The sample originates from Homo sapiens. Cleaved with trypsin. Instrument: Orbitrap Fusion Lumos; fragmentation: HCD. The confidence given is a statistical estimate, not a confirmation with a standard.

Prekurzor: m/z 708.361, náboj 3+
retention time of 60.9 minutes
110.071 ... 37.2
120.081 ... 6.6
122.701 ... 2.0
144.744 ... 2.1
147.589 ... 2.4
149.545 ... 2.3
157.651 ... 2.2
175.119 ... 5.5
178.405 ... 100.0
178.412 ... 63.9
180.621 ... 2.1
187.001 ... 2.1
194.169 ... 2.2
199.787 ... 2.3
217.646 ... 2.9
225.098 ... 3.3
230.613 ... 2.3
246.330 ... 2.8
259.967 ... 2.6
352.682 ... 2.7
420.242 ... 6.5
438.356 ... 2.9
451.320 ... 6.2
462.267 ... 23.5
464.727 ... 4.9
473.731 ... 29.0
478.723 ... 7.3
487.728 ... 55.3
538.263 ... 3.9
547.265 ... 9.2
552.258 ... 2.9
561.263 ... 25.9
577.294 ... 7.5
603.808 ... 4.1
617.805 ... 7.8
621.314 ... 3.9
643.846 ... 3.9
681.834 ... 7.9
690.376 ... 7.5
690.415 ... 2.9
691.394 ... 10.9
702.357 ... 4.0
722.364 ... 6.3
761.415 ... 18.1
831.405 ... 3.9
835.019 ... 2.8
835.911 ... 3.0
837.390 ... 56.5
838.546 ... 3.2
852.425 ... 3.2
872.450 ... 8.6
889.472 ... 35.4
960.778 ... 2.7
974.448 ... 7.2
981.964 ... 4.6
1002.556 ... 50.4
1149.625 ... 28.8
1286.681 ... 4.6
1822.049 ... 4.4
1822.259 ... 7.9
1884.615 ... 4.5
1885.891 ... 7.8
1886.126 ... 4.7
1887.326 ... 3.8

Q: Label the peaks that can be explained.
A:
  175.119 y1 +R
  462.267 y4 +SLS
  577.294 y5 +D
  690.376 y6 +L
  761.415 y7 +A
  889.472 y8 +Q
  1002.556 y9 +I
  1149.625 y10 +F
  1286.681 y11 +H
  643.846 y11(2+)
  852.425 y16(2+)
  420.242 b1 +[+304.2071]-D
  621.314 b4 +GSG
  722.364 b5 +T
  837.390 b6 +D
  974.448 b7 +H
  487.728 b7(2+)
  561.263 b8(2+) +F
  617.805 b9(2+) +I
  681.834 b10(2+) +Q
  831.405 b13(2+) +ALD
  872.450 y8-NH3
  478.723 b7-H2O(2+)
  552.258 b8-H2O(2+)
  702.357 p-H2O(3+)
  110.071 imm(H)
  120.081 imm(F)

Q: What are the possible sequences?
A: [+304.2071]-DGSGTDHFIQALDSLSR
Estimated probability: 0.99

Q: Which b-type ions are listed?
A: b1, b4, b5, b6, b7, b8, b9, b10 and b13.